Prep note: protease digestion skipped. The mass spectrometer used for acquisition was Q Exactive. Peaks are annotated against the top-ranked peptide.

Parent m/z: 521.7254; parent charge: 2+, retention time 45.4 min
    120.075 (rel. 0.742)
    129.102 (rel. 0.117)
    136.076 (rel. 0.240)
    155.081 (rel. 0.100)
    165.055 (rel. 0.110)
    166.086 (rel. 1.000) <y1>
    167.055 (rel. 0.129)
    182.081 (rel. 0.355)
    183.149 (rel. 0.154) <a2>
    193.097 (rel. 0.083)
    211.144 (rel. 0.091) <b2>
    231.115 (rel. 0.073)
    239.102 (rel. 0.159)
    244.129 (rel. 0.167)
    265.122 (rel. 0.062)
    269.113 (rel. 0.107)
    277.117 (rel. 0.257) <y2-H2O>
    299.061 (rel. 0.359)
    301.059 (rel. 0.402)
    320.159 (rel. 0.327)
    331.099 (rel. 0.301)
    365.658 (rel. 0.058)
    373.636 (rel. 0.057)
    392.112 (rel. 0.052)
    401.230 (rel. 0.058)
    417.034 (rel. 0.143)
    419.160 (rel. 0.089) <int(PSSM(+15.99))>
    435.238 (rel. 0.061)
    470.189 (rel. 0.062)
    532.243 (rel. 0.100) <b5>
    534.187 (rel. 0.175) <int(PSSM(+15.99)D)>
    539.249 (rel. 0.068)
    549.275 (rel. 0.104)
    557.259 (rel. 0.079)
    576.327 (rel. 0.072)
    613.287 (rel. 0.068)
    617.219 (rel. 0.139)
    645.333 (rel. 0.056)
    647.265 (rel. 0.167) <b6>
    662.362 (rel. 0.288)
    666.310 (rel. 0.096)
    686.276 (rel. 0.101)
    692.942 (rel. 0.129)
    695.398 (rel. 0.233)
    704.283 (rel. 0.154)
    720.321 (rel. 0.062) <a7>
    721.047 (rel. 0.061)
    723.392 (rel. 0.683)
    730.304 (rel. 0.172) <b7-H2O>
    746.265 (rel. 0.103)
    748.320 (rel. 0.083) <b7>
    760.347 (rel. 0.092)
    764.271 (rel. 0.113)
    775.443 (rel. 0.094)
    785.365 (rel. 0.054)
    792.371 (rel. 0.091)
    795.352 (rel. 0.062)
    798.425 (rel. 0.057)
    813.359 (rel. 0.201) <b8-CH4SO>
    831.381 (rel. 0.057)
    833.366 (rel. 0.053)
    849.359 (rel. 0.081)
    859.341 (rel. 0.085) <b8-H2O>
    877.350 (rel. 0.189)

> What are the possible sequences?
LPSSM(+15.99)DTEF - 99%

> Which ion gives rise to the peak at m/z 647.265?
m/z 647.265 is due to b6, that is, the first 6 residues (LPSSMD), charge 1+.